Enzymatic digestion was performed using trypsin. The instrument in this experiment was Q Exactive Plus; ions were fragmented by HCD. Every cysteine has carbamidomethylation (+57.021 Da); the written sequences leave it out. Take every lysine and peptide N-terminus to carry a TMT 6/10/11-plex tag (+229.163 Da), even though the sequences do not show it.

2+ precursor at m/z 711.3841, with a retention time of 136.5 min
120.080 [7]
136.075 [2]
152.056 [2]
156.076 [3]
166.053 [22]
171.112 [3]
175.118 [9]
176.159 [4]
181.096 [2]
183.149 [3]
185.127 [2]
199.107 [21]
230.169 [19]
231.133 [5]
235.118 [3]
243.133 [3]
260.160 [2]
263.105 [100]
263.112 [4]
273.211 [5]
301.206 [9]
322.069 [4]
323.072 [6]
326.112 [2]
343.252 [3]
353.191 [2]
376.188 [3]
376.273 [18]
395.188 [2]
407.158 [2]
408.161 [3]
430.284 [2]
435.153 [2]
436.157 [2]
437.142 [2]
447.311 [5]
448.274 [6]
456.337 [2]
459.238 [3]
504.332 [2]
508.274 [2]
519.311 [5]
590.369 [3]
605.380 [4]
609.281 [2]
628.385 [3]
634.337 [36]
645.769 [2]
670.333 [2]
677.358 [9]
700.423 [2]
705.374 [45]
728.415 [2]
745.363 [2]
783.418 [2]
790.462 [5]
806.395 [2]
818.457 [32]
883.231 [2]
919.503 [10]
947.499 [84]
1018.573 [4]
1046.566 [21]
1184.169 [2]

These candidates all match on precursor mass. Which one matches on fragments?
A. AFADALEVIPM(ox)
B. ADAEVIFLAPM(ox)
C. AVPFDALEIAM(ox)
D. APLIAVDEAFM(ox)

A, which is AFADALEVIPM(ox).

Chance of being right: 0.99
Peak identities: Imm-F = 120.080, y1 = 166.053, AL internal = 185.127, y2-64 = 199.107, cleaved tag = 230.169, LE internal = 243.133, y2 = 263.105, a1 = 273.211, b1 = 301.206, y3 = 376.188, b2 = 448.274, b3 = 519.311, b4 = 634.337, b5 = 705.374, a6 = 790.462, b6 = 818.457, a7 = 919.503, b7 = 947.499, a8 = 1018.573, b8 = 1046.566